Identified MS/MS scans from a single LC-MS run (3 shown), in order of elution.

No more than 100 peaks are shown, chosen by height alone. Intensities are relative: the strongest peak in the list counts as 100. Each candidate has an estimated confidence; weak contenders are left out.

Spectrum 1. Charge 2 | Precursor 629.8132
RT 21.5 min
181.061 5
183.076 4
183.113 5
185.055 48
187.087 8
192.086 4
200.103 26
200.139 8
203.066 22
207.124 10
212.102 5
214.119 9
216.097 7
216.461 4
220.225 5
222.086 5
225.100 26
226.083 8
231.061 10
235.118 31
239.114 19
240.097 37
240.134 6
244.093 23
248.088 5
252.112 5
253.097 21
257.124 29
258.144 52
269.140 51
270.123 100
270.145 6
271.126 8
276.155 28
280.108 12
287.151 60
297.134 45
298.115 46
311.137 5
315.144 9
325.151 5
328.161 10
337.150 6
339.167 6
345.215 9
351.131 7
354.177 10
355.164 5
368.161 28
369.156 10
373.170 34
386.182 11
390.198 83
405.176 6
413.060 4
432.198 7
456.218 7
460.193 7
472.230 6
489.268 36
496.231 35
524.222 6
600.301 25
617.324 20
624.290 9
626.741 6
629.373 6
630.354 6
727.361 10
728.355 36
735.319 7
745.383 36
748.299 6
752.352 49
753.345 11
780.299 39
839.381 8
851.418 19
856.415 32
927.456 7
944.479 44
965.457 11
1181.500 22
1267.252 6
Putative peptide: QWAQQQVNEK [high]
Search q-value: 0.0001
Source protein: Flagellar protofilament ribbon protein-like protein (LMXM_10_1190, E9ANC9)
Observed mass: 1257.612 Da
Stretches of unproven order: Q1-W2, E9-K10
Explained peaks:
200.103  internal-AQ
214.119  internal-VN
216.097  internal-NE-CO
226.083  internal-NE-H2O
244.093  internal-NE
257.124  internal-QQ
258.144  y2-H2O+
276.155  y2+
287.151  a2+
297.134  b2-H2O+
298.115  b2-NH3+
315.144  b2+
328.161  internal-AQQ
369.156  b3-NH3+
373.170  y3-NH3+
386.182  b3+
390.198  y3+
456.218  internal-AQQQ
489.268  y4+
496.231  b4-H2O+
600.301  y5-NH3+
617.324  y5+
624.290  b5-H2O+
728.355  y6-NH3+
745.383  y6+
752.352  b6-H2O+
851.418  b7-H2O+
856.415  y7-NH3+
927.456  y8-NH3+
944.479  y8+
965.457  b8-H2O+

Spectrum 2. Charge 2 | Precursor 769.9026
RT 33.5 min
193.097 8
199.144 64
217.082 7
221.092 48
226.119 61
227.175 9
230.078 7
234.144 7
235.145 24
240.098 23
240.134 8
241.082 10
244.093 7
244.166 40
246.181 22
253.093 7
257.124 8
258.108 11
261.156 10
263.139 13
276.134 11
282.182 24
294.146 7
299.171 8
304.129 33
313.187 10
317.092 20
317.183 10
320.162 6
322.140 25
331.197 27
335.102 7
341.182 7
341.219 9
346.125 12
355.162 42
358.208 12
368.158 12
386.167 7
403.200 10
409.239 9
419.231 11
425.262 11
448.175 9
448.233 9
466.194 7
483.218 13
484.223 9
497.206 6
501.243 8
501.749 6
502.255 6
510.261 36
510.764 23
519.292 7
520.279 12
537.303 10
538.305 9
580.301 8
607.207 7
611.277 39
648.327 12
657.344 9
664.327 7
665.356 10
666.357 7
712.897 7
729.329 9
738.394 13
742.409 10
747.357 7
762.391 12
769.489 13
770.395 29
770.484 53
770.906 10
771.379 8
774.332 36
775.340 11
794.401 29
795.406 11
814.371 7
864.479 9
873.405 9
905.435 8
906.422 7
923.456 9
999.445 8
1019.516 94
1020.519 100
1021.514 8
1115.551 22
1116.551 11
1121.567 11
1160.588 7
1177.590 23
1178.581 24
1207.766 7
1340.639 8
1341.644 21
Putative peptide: VVYGTPQEQQYVK [fairly high]
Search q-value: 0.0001
Source protein: SET domain-containing protein (LMXM_27_0160, E9AYR8)
Observed mass: 1537.791 Da
Stretches of unproven order: P6-Q7, V12-K13
Explained peaks:
199.144  b2+
246.181  y2+
304.129  internal-YGT-H2O
320.162  internal-VYG
322.140  internal-YGT
355.162  internal-PQE
368.158  internal-QEQ-H2O
386.167  internal-QEQ
409.239  y3+
419.231  b4+
483.218  internal-PQEQ
484.223  internal-PQEQ M+1
510.261  y8++
510.764  y8++ M+1
519.292  y4-H2O+
520.279  b5+
537.303  y4+
580.301  y10-H2O++
611.277  internal-PQEQQ
648.327  y5-NH3+
665.356  y5+
666.357  y5+ M+1
794.401  y6+
795.406  y6+ M+1
905.435  y7-NH3+
1019.516  y8+
1020.519  y8+ M+1
1021.514  y8+ M+2
1177.590  y10+
1340.639  y11+

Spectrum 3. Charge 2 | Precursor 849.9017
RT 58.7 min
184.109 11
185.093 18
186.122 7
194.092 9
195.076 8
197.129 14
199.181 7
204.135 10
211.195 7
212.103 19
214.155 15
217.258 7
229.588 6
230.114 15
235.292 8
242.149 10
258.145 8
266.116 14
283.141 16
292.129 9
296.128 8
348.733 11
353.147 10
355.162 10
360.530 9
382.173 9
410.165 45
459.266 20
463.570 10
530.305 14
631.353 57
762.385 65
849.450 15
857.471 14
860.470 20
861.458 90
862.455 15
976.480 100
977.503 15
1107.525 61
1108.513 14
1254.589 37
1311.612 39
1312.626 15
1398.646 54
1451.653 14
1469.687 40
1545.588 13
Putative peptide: QTASGFMDVMTAANVR [high]
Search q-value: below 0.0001
Source protein: Myosin heavy chain (LMXM_31_3870, E9B3G5)
Observed mass: 1697.789 Da
Stretches of unproven order: Q1-T2, A13-R16
Explained peaks:
212.103  b2-H2O+
230.114  b2+
283.141  b3-H2O+
292.129  internal-SGF
459.266  y4+
530.305  y5+
631.353  y6+
762.385  y7+
861.458  y8+
862.455  y8+ M+1
976.480  y9+
1107.525  y10+
1254.589  y11+
1311.612  y12+
1312.626  y12+ M+1
1398.646  y13+
1451.653  y14-H2O+
1469.687  y14+

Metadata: Source species: Leishmania mexicana MHOM/GT/2001/U1103. Conditions of this sample: strain: MHOM/GT/2001/U1103 Cas9 T7; material: flagellar skeletons (axonemes) of promastigotes; genotype: parental (Cas9 T7); extract: detergent- and salt-insoluble flagellar skeleton fraction. Digestion was done with trypsin. Instrument = Q Exactive; fragmentation = HCD.